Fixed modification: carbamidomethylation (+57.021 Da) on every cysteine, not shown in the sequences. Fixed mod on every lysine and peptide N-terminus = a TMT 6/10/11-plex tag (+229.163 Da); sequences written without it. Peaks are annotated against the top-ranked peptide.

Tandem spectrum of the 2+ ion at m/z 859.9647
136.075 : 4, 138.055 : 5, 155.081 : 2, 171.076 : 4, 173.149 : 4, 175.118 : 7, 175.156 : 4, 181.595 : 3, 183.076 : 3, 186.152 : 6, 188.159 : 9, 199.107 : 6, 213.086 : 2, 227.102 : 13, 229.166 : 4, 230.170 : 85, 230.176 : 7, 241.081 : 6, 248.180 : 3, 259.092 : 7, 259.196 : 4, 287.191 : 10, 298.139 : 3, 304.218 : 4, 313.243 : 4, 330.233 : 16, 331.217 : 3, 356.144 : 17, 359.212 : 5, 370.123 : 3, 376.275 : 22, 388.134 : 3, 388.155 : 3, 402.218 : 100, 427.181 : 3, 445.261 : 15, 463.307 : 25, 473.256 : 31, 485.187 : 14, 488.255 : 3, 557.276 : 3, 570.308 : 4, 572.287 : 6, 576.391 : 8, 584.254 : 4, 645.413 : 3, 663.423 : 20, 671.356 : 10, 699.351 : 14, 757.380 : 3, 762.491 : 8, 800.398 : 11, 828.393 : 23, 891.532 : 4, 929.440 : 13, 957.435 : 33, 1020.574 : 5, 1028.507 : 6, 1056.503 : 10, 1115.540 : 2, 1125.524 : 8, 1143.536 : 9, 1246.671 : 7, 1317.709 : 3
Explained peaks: y1+ 376.275; y2+ 463.307; y3+ 576.391; y4+ 663.423; y5+ 762.491; y6+ 891.532; y7+ 1020.574; y9+ 1246.671; y10+ 1317.709; b1+ 287.191; b2+ 402.218; b3+ 473.256; b4+ 570.308; b5+ 699.351; b6+ 828.393; b7+ 957.435; b8+ 1056.503; b9+ 1143.536; y4-H2O+ 645.413; b9-H2O+ 1125.524; a1+ 259.196; a3+ 445.261; a5+ 671.356; a6+ 800.398; a7+ 929.440; a8+ 1028.507; a9+ 1115.540; int PE-CO 199.107; int PE 227.102; int EE-H2O 241.081; int EE 259.092; int APE 298.139; int PEE 356.144; int EEE-H2O 370.123; int EEE 388.134; int APEE 427.181; int PEEE 485.187; int PEEEV 584.254; intact tag 230.170
Possible peptides:
1. GDAPEEEVSLSK: 99%
Modifications: only the fixed ones
Molecular formula: C68[13C]8H125N15[15N]2O27
Precursor error: +0.5 ppm

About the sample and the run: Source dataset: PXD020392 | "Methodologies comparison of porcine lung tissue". Sample species: Sus scrofa domesticus. The study compares lung proteomes of control pigs and pigs that breathed hydrogen sulfide, using this as a test case for MS2, SPS-MS3 and real-time-search MS3 acquisition of TMT-labelled peptides. All conditions are pooled in one TMT 11-plex, so each run holds a mix of control and H2S samples and differs only in acquisition method. Experimental condition: material: lung tissue; tmt mix: control and hydrogen sulfide inhalation lung samples; fraction: fraction 4. Cleavage enzyme: trypsin. Run on Orbitrap Fusion Lumos, fragmented with HCD.